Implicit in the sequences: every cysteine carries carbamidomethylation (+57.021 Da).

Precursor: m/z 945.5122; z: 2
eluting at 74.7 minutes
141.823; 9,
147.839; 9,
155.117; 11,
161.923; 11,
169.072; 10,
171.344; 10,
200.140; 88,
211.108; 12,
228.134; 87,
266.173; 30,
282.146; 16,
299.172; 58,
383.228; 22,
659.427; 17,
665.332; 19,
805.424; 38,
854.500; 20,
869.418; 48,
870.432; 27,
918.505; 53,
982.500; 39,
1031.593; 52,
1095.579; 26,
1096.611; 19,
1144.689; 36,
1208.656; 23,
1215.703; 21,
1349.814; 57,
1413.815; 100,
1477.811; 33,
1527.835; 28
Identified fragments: y7 = 869.418; y8 +L = 982.500; y9 +L = 1095.579; y10 +L = 1208.656; y13 +PTA = 1477.811; b2 +NL = 228.134; b3 +A = 299.172; y7-CH4SO = 805.424; y8-CH4SO = 918.505; y9-CH4SO = 1031.593; y11-CH4SO = 1215.703; y13-CH4SO = 1413.815; b2-NH3 = 211.108; b3-NH3 = 282.146; b7-NH3 = 665.332; a2 = 200.140; PTAL internal = 383.228
ID: NLANPTALLLSSIM[Oxidation]M[Oxidation]LR, 90%
Modified residues: oxidation on M14 and oxidation on M15
Molecular formula: C81H144N22O25S2
Mass error: -0.8 ppm
Intensity explained: 71%
Bonds covered: 7 of 16
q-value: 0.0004
Protein match: Isocitrate dehydrogenase [NAD] subunit 2, mitochondrial (FUG_LOCUS187906, A0A2H3FRB4)
Organism: Gibberella zeae
Neutral mass: 1889.010 Da
Order not fixed by the main ion series: N1-L2, P5-A7, S11-R17

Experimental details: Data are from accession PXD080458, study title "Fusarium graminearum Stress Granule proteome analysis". Derived from Fusarium graminearum. Recorded for this sample: extract: stress granule-enriched fraction. The peptides come from proteins digested with trypsin. MS instrument: Q Exactive.